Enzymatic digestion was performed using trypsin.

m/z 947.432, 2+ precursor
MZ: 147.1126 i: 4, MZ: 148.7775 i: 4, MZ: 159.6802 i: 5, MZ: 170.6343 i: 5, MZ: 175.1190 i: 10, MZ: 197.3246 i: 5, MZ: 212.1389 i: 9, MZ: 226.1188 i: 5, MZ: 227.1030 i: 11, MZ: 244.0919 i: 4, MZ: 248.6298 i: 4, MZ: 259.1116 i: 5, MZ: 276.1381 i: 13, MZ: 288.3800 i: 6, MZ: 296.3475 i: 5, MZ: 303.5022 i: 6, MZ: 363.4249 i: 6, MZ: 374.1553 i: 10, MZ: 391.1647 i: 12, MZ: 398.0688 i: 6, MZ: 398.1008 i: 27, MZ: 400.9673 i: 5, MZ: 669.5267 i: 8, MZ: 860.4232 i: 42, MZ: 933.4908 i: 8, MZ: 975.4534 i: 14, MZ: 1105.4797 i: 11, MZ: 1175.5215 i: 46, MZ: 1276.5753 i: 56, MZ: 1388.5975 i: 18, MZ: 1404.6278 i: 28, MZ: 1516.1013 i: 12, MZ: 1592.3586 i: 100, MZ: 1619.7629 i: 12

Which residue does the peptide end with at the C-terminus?
R, that is, arginine.

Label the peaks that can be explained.
175.1190 [y1 +R], 860.4232 [y8], 975.4534 [y9 +D], 1175.5215 [y11 +AE], 1276.5753 [y12 +T], 1404.6278 [y13 +Q], 276.1381 [b2 +M[+15.9949]K], 391.1647 [b3 +D], 1105.4797 [b10], 212.1389 [b2-CH4SO], 259.1116 [b2-NH3], 1388.5975 [b13-NH3], 244.0919 [int NE]

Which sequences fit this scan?
M[+15.9949]KDVQTAEDAQTAANER
Estimated confidence: high, 99%

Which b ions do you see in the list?
b2, b3 and b10.

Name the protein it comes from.
Sorting nexin (A0A5K4E8I5), residues 350 to 366; it is shared, with other genes numbering 1.

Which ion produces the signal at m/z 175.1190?
At m/z 175.1190: y1, corresponding to the last residue (R), charge 1+.